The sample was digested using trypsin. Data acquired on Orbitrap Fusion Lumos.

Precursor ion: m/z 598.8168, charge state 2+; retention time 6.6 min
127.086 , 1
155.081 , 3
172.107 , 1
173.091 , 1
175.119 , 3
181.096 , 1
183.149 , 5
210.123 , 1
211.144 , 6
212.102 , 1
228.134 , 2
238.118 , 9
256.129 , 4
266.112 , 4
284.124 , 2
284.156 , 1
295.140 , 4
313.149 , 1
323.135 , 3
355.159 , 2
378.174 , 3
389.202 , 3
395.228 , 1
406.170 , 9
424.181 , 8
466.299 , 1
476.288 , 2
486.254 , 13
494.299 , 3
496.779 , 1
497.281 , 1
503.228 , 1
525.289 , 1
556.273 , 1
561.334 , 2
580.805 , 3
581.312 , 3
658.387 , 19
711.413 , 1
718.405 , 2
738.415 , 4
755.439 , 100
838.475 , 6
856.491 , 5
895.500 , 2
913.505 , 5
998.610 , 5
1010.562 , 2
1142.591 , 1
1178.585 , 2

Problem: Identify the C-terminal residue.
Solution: Residue: arginine (R).

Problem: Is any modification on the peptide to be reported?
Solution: None to report.

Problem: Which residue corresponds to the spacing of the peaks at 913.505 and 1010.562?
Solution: Delta = 97.057; match: proline (P) (residue mass 97.053).

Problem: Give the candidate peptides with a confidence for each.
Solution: EGPGTPPTTLAR
ID confidence: 99%

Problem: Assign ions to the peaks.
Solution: 127.086 = internal GP-CO, 155.081 = internal GP, 175.119 = y1, 212.102 = internal GPG, 256.129 = a3, 266.112 = b3-H2O, 284.124 = b3, 313.149 = internal GPGT, 323.135 = b4-H2O, 424.181 = b5-H2O, 496.779 = y10-H2O++, 497.281 = y10-H2O++ isotope, 525.289 = y11-H2O++, 561.334 = y5, 658.387 = y6, 738.415 = y7-NH3, 755.439 = y7, 838.475 = y8-H2O, 856.491 = y8, 895.500 = y9-H2O, 913.505 = y9, 1010.562 = y10

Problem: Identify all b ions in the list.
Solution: b3.

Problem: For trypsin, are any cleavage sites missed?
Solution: None were missed.

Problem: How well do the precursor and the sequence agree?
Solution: The theoretical m/z is 598.8171, which gives an error of -0.5 ppm.